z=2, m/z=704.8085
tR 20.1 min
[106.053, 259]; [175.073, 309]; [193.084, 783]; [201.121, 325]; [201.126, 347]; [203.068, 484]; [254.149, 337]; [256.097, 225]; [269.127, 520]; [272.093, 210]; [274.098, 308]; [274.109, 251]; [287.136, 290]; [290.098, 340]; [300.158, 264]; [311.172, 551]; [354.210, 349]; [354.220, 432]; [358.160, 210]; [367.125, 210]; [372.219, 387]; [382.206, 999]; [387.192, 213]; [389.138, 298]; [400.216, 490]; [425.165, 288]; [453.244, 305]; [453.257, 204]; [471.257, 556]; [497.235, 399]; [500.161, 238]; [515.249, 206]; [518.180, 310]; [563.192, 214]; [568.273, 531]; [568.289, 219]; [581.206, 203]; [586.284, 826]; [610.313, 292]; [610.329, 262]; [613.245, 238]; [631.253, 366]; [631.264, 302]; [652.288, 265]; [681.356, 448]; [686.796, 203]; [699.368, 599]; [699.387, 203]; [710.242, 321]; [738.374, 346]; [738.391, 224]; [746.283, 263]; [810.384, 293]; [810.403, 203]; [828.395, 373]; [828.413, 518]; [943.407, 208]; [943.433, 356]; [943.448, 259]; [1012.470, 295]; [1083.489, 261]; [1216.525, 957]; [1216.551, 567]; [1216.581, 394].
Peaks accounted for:
ion	m/z
y2 +SS	193.084
y6	581.206
y7 +E	710.242
b4	287.136
b5 +L	400.216
b6 +A	471.257
b7 +D	586.284
b8 +L	699.368
b9 +E	828.413
b10 +D	943.433
b13 +SAD	1216.525
y2-H2O	175.073
y3-H2O	290.098
y6-H2O	563.192
b4-H2O	269.127
b5-H2O	382.206
b6-H2O	453.244
b7-H2O	568.273
b8-H2O	681.356
b9-H2O	810.403
b11-H2O	1012.470
b12-H2O	1083.489
DS internal	203.068
LAD internal	300.158
DLE internal	358.160
Likeliest peptide: AGASLADLEDSADSS [confident, 99%]
Modified residues: none | Chemical formula: C55H89N15O28 | Calculated monoisotopic mass: 1407.6001 Da | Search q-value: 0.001 | Observed mass: 1407.602 Da

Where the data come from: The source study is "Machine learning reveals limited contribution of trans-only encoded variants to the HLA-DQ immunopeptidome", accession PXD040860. Biological source: Homo sapiens. Conditions of this sample: run type: fraction series; strain: IHW09084; material: HLA-homozygous B lymphoblastoid cells; medium: RPMI with 15% fetal bovine serum and sodium pyruvate; extract: HLA-DQ-bound peptides (SPVL3 antibody affinity eluate); fraction: RP-HPLC fraction 20. Measurement was carried out with no protease digestion. Acquisition instrument: TripleTOF 5600.